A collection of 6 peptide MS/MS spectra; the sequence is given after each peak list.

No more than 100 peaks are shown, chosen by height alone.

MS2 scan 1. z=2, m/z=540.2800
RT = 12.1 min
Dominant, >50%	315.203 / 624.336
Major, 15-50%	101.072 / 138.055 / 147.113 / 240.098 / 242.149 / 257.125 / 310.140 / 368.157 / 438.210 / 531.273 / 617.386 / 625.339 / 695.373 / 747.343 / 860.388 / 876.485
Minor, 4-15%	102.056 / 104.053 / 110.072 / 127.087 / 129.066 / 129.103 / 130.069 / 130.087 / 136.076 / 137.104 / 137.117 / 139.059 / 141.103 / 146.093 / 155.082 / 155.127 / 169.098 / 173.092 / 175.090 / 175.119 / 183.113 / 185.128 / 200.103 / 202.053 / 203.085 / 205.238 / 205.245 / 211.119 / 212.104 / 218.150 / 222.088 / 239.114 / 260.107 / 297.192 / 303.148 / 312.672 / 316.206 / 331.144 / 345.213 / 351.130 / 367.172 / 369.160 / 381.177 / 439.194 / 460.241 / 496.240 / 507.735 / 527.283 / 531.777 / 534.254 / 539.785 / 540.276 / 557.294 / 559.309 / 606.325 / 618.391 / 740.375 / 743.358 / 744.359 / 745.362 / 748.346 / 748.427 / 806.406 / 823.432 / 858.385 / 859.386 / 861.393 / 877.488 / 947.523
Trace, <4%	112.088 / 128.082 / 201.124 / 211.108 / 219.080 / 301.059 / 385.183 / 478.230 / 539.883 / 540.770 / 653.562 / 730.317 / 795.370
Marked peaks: y1 +K (147.113), y2 +A (218.150), y3 +P (315.203), y5 +PD (527.283), y6 +P (624.336), y6++ (312.672), y7 +A (695.373), y8 +Q (823.432), b2 +QQ (257.125), b3 +Q (385.183), y1-H2O (129.103), y1-NH3 (130.087), y2-NH3 (201.124), y3-H2O (297.192), y6-H2O (606.325), y8-NH3 (806.406), b2-H2O (239.114), b2-NH3 (240.098), b3-H2O (367.172), b3-NH3 (368.157), b4-H2O (438.210), b4-NH3 (439.194), b7-H2O (747.343), a1 (101.072), prec-H2O++ (531.273), prec++ (540.276), internal AP-CO (141.103), internal AP (169.098), internal QA (200.103), internal PPD (310.140), internal APPD (381.177), internal PPDPA (478.230), y3 13C (316.206), b3-NH3 13C (369.160), prec-H2O++ 13C (531.777), y6 13C (625.339), b7-H2O 13C (748.346)
Top candidate: QQQAPPDPAK, very strong, 99%
Mods: none; Formula: C46H74N14O16; Matched intensity: 53%; Organism: Homo sapiens

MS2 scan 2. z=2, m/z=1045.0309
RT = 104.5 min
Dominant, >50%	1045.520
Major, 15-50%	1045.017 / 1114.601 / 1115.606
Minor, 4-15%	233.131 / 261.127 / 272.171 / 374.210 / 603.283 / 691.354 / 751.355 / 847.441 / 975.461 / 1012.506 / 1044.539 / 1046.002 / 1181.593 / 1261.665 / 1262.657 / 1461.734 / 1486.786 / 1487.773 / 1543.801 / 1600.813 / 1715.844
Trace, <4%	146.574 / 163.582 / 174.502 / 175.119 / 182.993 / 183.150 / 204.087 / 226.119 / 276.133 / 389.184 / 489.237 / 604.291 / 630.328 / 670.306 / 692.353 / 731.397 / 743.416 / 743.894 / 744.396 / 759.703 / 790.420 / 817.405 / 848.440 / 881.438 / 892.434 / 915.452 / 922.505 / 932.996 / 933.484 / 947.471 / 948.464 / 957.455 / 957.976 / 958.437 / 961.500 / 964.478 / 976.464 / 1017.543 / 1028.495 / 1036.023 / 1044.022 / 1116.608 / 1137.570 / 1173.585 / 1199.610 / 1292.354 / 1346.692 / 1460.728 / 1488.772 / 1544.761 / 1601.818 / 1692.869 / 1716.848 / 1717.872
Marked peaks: y1 +R (175.119), y2 +P (272.171), y7 (691.354), y8 +V (790.420), y9 +G (847.441), y11 +GL (1017.543), y12 +P (1114.601), y13 +F (1261.665), y15 +PQ (1486.786), y15++ (743.894), y16 +G (1543.801), y17 +G (1600.813), y18 +D (1715.844), b2 +M[Oxidation]L (261.127), b3 +L (374.210), b4 +D (489.237), b6 +GG (603.283), b9 +PQF (975.461), b9-H2O (957.455), b9-NH3 (958.437), a2 (233.131), a9 (947.471), prec-H2O++ (1036.023), internal PQ (226.119), internal QF (276.133), b6 13C (604.291), y7 13C (692.353), y15++ 13C (744.396), y9 13C (848.440), b9 13C (976.464), y12 13C (1115.606), y12 13C2 (1116.608), y17 13C (1601.818), y18 13C (1716.848)
Top candidate: M[Oxidation]LLDGGPQFPGLGVGSFGAPR, very strong, 99%
Mods: oxidation on M1; Formula: C94H145N25O27S; Matched intensity: 46%; Organism: Homo sapiens

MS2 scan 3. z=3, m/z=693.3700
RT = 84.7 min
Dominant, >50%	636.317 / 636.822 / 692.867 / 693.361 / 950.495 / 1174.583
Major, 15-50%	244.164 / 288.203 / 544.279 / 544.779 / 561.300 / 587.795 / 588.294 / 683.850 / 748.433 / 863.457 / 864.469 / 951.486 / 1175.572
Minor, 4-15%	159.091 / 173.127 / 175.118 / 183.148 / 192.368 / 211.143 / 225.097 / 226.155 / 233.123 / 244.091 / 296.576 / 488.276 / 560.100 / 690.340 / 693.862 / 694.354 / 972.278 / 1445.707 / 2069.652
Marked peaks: y1 +R (175.118), y2 +L (288.203), y4 +AE (488.276), y6 +FL (748.433), y7 +D (863.457), y8 +S (950.495), y9++ +H (544.279), y10 +S (1174.583), y10++ (587.795), y11++ +P (636.317), y12-H2O++ (683.850), prec+++ (693.361), internal LP-CO (183.148), internal LP (211.143), internal SH (225.097), y9++ 13C (544.779), y10++ 13C (588.294), y11++ 13C (636.822)
Top candidate: [Acetyl]-HTKERLPSHSDFLAELR, strong, 90%
Mods: acetylation on the N-terminus; Formula: C91H144N28O28; Matched intensity: 60%; Organism: Homo sapiens

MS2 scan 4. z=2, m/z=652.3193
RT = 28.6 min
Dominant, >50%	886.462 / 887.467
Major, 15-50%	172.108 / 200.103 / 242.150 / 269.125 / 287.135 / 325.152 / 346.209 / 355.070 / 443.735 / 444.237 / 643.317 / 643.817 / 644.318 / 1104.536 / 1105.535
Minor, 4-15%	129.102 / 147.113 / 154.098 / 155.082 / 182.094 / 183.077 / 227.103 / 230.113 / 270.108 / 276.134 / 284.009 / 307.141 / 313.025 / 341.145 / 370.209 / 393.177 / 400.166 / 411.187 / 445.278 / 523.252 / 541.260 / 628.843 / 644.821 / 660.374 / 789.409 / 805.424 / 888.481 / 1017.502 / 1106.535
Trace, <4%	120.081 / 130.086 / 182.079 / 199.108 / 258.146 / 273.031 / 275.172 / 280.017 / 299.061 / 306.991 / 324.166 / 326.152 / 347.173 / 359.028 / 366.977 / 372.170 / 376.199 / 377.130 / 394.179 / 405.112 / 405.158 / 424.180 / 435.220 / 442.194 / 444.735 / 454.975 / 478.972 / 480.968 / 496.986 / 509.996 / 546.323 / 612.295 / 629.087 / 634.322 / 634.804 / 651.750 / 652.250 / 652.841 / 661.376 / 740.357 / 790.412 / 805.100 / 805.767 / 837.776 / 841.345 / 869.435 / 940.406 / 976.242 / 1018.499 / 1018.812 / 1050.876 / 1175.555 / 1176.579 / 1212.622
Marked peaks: y1 +K (147.113), y2 +Q (275.172), y3 +A (346.209), y4 +V (445.278), y5 +T (546.323), y6 +N (660.374), y7 +E (789.409), y8 +P (886.462), y8++ (443.735), y9 +M (1017.502), y10 +S (1104.536), b2 +QA (200.103), b3 +S (287.135), y1-H2O (129.102), y1-NH3 (130.086), y2-NH3 (258.146), y8-NH3 (869.435), y8-NH3++ (435.220), b2-H2O (182.094), b2-NH3 (183.077), b3-H2O (269.125), b3-NH3 (270.108), b4-H2O (400.166), b8-H2O (841.345), a2 (172.108), prec-H2O++ (643.317), internal PE-CO (199.108), internal PE (227.103), internal PEN (341.145), internal PENT (442.194), internal PENTV (541.260), internal PENTVA (612.295), y8++ 13C (444.237), y8++ 13C2 (444.735), prec-H2O++ 13C (643.817), prec-H2O++ 13C2 (644.318), prec-H2O++ 13C3 (644.821), y6 13C (661.376), y7 13C (790.412), y8 13C (887.467), y9 13C (1018.499), y10 13C (1105.535), y10 13C2 (1106.535)
Top candidate: QASMPENTVAQK, very strong, 99%
Mods: none; Formula: C53H90N16O20S; Matched intensity: 67%; Organism: Homo sapiens

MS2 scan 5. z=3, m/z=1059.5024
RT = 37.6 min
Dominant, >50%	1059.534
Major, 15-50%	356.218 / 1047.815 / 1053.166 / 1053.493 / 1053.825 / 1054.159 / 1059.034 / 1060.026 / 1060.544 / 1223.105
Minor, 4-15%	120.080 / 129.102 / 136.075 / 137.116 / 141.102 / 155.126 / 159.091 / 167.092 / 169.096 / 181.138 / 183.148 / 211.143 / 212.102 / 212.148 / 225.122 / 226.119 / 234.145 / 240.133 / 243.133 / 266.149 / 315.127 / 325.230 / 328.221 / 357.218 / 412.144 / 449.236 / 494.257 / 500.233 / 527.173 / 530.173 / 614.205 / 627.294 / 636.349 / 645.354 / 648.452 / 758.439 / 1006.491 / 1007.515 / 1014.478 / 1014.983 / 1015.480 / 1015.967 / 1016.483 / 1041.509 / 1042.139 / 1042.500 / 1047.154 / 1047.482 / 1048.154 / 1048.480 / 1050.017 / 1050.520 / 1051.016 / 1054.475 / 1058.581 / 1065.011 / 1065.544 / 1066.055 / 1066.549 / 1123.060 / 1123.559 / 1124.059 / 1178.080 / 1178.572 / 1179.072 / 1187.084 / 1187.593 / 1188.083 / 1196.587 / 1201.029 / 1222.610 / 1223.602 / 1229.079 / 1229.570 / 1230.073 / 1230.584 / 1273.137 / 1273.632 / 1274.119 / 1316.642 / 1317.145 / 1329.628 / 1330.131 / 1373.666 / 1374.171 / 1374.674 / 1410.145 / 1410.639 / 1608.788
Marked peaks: y2 +SK (234.145), y4 +NT (449.236), y4++ (225.122), y6 +PV (645.354), y7 +L (758.439), y11++ (636.349), y18++ (1065.544), y19++ +D (1123.060), y20++ +Q (1187.084), y21++ +A (1222.610), y22++ +T (1273.137), y23++ +S (1316.642), y24++ +N (1373.666), y27+++ +GED (1016.483), b3 +QGE (315.127), y1-H2O (129.102), y3-H2O++ (159.091), y17-NH3++ (1006.491), y20-H2O++ (1178.080), b4-H2O (412.144), b5-NH3 (527.173), b6-NH3 (614.205), b21-NH3++ (1201.029), prec-H2O+++ (1053.166), prec-NH3+++ (1053.493), prec-NH3+++ 13C (1053.825), prec-NH3+++ 13C2 (1054.159), y18++ 13C (1066.055), y18++ 13C2 (1066.549), y19++ 13C (1123.559), y19++ 13C2 (1124.059), y20-H2O++ 13C (1178.572), y20-H2O++ 13C2 (1179.072), y20++ 13C (1187.593), y21++ 13C (1223.105), y21++ 13C2 (1223.602), y22++ 13C (1273.632), y23++ 13C (1317.145), y24++ 13C (1374.171), y24++ 13C2 (1374.674)
Top candidate: QGEDNSTAQDTEELEKEIREDLPVNTSK picked at isotope +1, strong, 90%
Mods: none; Formula: C129H211N37O56; Matched intensity: 42%; Organism: Homo sapiens

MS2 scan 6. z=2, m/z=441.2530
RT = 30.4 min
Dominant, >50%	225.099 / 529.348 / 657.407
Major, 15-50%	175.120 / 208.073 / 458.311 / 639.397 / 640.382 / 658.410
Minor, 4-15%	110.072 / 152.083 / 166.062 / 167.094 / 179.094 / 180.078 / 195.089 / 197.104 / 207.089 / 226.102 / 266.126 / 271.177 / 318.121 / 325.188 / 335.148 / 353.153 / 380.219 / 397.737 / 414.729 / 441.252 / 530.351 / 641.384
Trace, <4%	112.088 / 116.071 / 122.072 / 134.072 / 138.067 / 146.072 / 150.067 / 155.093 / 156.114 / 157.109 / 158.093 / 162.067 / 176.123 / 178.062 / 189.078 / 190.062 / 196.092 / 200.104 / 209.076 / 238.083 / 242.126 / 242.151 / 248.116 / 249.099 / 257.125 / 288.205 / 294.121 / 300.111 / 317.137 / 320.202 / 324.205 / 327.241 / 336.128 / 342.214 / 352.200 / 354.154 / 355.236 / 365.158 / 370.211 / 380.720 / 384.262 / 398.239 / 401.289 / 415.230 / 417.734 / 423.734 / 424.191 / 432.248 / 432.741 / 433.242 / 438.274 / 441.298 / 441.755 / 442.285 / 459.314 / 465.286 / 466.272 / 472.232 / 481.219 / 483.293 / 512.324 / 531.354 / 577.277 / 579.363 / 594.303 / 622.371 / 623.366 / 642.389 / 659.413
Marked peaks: y1 +R (175.120), y2 +I (288.205), y3 +L (401.289), y4 +G (458.311), y5 +A (529.348), y6 +Q (657.407), y7++ +H (397.737), b2 +SH (225.099), b5 +QAG (481.219), b6 +L (594.303), y1-H2O (157.109), y1-NH3 (158.093), y2-NH3 (271.177), y3-NH3 (384.262), y5-NH3 (512.324), y6-NH3 (640.382), b2-H2O (207.089), b3-H2O (335.148), b3-NH3 (336.128), b6-NH3 (577.277), a2 (197.104), prec-H2O++ (432.248), prec-NH3++ (432.741), prec++ (441.252), internal QA (200.104), internal AGL (242.151), internal QAG (257.125), internal HQ (266.126), internal AGLI (355.236), internal QAGL (370.211), imm. H (110.072), imm. R-NH3 (112.088), y1 13C (176.123), b2 13C (226.102), y7++ 13C (398.239), prec-NH3++ 13C (433.242), prec++ 13C (441.755), y4 13C (459.314), y5 13C (530.351), y5 13C2 (531.354), y6-NH3 13C (641.384), y6-NH3 13C2 (642.389), y6 13C (658.410), y6 13C2 (659.413)
Top candidate: SHQAGLIR, very strong, 99%
Mods: none; Formula: C37H64N14O11; Matched intensity: 71%; Organism: Homo sapiens

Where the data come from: organism=Homo sapiens. Fragment ions were generated by HCD.